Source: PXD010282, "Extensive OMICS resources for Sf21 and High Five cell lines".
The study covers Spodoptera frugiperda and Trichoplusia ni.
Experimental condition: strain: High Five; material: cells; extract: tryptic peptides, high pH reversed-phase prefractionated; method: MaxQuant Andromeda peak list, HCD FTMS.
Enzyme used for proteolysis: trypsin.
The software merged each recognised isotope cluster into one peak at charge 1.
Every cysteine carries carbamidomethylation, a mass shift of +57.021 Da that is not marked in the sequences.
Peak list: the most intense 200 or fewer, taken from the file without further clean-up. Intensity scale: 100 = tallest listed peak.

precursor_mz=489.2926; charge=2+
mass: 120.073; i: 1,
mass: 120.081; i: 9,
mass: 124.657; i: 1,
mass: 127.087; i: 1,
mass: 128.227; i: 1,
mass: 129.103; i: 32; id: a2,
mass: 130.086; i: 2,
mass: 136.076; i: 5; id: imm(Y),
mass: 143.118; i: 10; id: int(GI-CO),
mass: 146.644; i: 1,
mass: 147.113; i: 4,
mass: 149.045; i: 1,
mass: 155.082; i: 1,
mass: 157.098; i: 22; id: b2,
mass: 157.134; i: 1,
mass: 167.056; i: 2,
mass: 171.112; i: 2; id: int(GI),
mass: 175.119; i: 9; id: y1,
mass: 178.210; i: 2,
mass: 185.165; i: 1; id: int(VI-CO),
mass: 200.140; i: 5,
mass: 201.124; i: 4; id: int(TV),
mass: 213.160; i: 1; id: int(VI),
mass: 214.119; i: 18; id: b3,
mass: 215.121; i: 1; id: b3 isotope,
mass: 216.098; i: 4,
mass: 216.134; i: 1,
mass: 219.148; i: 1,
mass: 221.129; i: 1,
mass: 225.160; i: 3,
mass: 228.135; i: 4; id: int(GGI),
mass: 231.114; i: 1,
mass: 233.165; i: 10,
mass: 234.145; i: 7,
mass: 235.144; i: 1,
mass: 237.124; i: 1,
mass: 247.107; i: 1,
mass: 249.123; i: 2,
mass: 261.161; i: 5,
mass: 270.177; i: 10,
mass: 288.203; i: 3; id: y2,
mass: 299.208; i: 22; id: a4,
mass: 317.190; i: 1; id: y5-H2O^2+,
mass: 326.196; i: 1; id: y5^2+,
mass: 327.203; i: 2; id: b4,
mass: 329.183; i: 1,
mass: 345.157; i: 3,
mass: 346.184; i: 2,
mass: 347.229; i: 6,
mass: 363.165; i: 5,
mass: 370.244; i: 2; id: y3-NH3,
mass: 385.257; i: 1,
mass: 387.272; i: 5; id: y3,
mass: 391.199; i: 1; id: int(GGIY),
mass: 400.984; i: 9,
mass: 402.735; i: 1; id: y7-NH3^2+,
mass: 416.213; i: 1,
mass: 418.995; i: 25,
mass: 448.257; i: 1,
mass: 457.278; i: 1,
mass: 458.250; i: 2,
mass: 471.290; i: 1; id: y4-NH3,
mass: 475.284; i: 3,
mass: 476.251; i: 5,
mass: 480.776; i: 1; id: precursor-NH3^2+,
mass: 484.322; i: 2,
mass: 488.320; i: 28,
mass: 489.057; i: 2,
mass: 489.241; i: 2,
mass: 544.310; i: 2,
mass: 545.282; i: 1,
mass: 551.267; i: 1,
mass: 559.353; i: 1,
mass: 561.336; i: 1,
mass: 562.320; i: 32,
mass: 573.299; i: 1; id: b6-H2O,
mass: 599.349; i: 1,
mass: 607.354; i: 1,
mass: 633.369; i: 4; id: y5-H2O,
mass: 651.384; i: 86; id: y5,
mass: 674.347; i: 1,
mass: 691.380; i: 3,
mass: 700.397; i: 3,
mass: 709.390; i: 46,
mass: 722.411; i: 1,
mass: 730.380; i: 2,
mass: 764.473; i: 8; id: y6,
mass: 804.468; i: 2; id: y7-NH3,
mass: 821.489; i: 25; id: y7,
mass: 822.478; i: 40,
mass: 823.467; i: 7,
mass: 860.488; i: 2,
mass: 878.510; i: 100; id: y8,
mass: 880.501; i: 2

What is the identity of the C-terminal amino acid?
R = arginine.

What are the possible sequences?
VGGIYTVIR [secure, 99%]

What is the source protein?
Glycogen [starch] synthase (LOC118280302, A0A9R0F125, Spodoptera frugiperda), residues 47 to 55; the same sequence is also encoded elsewhere (other genes: 2).

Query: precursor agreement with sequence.
The calculated m/z equals 489.2926; accordingly, the error equals +0.1 ppm.

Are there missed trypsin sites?
Missed sites: 0.